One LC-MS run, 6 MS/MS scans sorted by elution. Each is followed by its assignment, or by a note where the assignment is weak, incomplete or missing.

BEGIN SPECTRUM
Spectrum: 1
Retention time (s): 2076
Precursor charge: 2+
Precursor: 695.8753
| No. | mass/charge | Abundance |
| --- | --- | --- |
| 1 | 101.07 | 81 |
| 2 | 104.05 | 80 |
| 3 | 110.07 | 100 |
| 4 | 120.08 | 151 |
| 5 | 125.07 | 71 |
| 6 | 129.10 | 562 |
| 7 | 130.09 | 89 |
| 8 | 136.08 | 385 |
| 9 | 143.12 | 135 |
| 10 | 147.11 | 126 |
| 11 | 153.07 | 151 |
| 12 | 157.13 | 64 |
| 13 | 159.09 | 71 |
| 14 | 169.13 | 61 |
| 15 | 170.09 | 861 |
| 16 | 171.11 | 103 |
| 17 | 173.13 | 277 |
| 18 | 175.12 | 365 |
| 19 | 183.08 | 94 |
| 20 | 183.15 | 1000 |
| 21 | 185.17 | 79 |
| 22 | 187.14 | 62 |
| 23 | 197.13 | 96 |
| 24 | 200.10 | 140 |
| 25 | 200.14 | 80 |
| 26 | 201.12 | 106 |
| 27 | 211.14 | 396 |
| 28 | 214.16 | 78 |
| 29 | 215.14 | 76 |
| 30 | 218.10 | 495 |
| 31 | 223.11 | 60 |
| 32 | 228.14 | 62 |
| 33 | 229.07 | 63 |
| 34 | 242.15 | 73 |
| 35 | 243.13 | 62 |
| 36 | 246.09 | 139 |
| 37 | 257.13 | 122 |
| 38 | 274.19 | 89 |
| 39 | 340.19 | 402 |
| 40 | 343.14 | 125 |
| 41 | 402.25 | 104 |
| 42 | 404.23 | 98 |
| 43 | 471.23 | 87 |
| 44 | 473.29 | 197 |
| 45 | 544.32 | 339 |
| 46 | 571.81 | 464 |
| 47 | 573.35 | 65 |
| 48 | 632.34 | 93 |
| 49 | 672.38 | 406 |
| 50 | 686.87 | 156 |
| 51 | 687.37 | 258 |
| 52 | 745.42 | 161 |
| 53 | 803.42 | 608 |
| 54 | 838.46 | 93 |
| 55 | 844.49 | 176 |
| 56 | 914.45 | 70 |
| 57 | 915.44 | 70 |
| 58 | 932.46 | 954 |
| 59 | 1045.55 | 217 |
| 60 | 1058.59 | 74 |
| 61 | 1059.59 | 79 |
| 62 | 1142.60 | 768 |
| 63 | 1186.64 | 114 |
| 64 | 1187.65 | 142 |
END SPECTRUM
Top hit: no peptide assigned
Part of the spectrum fits: NMPIEMQAAQVR [z=2] - y(1) 175.12, b(2) 246.09, y(2) 274.19, b(3) 343.14, y(3) 402.25, y(4) 473.29, y(5) 544.32, y(6) 672.38, y(7) 803.42, y(8) 932.46, y(9) 1045.55, y(10) 1142.60

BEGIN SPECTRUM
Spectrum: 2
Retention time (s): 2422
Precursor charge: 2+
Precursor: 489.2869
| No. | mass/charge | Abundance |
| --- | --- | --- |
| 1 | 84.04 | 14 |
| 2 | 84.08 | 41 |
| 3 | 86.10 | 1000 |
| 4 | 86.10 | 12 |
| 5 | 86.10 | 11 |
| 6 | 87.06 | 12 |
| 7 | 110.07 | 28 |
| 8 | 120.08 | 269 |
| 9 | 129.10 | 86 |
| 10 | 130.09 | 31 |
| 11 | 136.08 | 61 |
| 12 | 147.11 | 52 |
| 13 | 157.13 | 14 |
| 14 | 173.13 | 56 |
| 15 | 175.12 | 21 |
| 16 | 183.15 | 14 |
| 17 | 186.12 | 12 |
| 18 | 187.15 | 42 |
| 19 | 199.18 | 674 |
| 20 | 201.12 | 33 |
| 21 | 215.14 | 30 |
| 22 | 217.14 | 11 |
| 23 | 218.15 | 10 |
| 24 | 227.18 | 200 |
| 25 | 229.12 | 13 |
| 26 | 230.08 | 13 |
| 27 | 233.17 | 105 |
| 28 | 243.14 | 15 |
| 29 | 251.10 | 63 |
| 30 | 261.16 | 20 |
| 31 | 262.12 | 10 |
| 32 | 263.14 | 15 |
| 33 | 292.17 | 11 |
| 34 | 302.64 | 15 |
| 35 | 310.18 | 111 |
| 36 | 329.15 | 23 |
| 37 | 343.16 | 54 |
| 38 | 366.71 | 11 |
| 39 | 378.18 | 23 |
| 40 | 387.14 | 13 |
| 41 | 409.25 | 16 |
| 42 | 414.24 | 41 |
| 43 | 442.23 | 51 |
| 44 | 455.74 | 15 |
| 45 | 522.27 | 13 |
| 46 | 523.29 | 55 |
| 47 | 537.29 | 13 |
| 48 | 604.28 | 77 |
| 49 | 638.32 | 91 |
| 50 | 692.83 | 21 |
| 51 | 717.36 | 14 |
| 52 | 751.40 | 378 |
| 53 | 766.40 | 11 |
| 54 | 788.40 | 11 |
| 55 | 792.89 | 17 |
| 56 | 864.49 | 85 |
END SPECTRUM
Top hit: LLLDNVYK
Chance of being right: 99%
Ions assigned:
84.08 → imm K-NH3
86.10 → imm L/I
87.06 → imm N
129.10 → y(1)-H2O
130.09 → y(1)-NH3
136.08 → imm Y
147.11 → y(1)
199.18 → a(2)
201.12 → internal LD-CO
227.18 → b(2)
229.12 → internal LD
230.08 → internal DN
292.17 → y(2)-H2O
310.18 → y(2)
329.15 → internal DNV
343.16 → internal LDN
409.25 → y(3)
442.23 → internal LDNV
523.29 → y(4)
638.32 → y(5)
751.40 → y(6)
864.49 → y(7)

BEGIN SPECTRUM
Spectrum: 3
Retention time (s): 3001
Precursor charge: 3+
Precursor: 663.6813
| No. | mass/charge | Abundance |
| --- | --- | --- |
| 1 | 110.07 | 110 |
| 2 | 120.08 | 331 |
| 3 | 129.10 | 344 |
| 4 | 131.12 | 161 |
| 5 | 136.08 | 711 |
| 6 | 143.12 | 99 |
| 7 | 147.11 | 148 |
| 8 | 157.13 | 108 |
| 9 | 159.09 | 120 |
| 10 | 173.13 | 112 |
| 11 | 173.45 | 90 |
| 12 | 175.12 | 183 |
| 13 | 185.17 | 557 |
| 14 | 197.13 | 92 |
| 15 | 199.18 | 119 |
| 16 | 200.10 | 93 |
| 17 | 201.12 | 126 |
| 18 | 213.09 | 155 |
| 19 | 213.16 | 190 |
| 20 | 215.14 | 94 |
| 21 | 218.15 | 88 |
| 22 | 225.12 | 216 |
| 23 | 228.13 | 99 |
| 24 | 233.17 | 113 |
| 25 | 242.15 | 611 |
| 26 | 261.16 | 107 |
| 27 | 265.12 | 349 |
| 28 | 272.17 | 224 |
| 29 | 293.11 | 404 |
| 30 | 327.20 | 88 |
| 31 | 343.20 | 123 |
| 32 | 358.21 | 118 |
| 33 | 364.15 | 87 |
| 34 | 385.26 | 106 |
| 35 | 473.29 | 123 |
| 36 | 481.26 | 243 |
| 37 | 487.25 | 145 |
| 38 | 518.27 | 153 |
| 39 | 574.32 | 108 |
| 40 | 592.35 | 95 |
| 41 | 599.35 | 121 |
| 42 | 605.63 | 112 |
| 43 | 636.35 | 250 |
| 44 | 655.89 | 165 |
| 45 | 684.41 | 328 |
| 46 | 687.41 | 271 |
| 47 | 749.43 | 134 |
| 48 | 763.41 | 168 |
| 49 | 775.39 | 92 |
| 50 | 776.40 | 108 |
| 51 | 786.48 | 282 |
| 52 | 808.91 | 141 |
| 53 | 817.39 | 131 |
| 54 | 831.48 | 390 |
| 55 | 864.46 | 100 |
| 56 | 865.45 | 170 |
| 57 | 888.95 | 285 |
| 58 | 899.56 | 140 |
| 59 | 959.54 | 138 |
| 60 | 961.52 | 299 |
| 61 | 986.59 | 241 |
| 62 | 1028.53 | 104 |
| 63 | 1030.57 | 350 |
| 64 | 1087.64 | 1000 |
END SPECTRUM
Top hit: no confident match

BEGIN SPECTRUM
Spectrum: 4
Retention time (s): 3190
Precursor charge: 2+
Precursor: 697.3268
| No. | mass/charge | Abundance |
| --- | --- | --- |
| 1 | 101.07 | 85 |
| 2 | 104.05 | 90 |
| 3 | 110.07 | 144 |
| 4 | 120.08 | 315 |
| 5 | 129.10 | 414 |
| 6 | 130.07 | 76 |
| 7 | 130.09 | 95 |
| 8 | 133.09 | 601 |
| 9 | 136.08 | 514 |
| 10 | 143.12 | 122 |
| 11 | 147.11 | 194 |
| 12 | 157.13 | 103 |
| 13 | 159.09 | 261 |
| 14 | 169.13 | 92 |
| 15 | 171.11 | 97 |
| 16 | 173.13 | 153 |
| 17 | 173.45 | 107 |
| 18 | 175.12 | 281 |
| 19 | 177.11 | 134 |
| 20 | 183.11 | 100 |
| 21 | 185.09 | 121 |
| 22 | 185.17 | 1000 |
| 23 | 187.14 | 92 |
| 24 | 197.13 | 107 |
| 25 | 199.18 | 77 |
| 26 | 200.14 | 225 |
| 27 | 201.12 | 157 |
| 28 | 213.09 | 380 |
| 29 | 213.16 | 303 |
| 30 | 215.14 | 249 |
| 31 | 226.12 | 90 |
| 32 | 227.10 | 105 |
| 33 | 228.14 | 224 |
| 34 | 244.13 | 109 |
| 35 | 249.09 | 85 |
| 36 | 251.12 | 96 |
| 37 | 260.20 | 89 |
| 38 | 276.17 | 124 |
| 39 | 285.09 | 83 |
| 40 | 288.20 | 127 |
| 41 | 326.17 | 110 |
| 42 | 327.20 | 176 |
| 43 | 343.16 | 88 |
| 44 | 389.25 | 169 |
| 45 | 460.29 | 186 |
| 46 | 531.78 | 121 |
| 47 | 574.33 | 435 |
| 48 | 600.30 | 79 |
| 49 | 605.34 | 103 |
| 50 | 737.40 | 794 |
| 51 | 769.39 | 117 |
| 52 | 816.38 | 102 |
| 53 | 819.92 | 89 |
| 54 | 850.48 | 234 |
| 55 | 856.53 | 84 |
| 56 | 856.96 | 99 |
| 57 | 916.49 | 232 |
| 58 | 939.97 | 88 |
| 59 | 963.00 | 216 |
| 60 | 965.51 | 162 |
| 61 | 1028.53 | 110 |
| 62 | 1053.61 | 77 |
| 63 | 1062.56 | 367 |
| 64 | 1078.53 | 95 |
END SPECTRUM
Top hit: TM(ox)NDPIADMLTR
Chance of being right: 50%
Ions assigned:
104.05 → imm M
175.12 → y(1)
185.09 → b(2)-CH4SO
249.09 → b(2)
276.17 → y(2)
389.25 → y(3)
916.49 → y(8)
Probable second peptide in the scan: VINLDKESEPDIYNAITR [z=3] - b(2) 213.16, b(3) 327.20, y(4) 460.29, y(5) 574.33, y(6) 737.40, y(7) 850.48, y(8) 965.51, b(9) 1028.53, y(9) 1062.56

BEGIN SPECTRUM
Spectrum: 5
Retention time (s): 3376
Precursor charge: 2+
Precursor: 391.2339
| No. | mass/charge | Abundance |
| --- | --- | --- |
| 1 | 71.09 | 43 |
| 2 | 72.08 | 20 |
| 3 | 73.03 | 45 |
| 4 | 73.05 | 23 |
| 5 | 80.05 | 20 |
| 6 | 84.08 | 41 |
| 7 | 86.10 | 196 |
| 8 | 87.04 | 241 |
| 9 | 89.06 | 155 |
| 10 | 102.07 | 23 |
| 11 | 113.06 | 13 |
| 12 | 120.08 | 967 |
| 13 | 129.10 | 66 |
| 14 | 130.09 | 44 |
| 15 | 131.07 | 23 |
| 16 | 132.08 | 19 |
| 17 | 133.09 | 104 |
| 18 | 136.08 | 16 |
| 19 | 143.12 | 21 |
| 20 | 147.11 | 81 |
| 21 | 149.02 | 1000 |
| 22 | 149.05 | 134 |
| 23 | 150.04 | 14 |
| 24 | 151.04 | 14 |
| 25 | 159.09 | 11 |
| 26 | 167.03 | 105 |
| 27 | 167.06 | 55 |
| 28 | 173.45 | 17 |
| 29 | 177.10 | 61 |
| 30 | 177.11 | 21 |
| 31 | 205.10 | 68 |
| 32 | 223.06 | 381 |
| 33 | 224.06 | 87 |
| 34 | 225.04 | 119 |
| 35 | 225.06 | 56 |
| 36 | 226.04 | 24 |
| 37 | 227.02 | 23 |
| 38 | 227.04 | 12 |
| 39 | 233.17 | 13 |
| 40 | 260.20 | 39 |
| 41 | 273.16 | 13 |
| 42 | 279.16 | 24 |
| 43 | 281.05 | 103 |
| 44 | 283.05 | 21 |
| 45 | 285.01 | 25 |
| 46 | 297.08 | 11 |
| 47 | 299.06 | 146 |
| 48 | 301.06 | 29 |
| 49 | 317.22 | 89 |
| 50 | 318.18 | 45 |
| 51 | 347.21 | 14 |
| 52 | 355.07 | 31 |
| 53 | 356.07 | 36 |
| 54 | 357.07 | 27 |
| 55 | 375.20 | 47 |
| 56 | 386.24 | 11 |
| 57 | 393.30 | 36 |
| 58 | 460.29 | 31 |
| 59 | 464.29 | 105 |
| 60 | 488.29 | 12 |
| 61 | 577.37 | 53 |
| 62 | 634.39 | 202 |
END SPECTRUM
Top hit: FGLFGLK
Chance of being right: 90%
Ions assigned:
84.08 → imm K-NH3
86.10 → imm L/I
120.08 → imm F
129.10 → y(1)-H2O
130.09 → y(1)-NH3
147.11 → y(1)
177.10 → a(2)
205.10 → b(2)
260.20 → y(2)
317.22 → y(3)
318.18 → b(3)
375.20 → internal GLFG
464.29 → y(4)
577.37 → y(5)
634.39 → y(6)

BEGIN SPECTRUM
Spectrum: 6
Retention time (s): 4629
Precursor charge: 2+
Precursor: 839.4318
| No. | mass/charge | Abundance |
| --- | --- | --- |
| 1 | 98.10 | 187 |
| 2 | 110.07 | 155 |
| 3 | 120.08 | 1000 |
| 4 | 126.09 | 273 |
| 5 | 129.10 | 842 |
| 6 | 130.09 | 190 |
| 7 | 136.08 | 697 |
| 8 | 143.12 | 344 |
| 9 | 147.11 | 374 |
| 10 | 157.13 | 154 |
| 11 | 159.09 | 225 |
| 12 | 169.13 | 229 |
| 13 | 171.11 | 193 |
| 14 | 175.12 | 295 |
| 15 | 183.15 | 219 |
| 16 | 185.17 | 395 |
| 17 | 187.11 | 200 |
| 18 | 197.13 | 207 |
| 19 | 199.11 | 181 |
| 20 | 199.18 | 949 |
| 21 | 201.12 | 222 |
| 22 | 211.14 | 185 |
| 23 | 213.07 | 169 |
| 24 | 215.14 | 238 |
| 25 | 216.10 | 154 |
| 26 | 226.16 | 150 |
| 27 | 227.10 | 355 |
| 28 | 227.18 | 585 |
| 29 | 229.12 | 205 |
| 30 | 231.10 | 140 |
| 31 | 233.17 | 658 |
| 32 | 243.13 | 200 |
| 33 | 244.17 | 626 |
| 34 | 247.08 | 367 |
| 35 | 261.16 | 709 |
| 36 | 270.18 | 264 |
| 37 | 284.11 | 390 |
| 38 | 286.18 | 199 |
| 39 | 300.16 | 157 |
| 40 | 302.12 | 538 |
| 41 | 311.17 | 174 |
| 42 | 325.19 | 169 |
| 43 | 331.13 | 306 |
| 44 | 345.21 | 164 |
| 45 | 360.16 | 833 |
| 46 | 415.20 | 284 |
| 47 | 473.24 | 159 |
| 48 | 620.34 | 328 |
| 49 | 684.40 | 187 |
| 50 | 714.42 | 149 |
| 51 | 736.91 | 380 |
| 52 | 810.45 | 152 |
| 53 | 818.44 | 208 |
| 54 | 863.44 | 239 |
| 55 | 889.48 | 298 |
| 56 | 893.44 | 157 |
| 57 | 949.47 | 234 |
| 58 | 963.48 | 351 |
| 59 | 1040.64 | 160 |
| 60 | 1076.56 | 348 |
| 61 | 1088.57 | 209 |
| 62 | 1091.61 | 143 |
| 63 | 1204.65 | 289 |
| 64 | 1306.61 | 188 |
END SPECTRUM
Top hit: no reliable match

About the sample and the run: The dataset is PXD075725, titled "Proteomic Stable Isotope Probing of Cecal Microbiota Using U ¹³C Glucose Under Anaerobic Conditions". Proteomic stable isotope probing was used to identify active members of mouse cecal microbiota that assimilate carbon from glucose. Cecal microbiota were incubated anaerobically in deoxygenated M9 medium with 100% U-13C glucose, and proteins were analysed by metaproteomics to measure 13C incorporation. The sample: organism: mouse cecal microbiota; treatment: 100% U-13C glucose labelling; medium: deoxygenated M9 medium with 0.3 g/L sodium thioglycolate; setting: anaerobic incubation. Protease used: trypsin. Mass spectrometer: Orbitrap Fusion Lumos. Fragmentation method: HCD.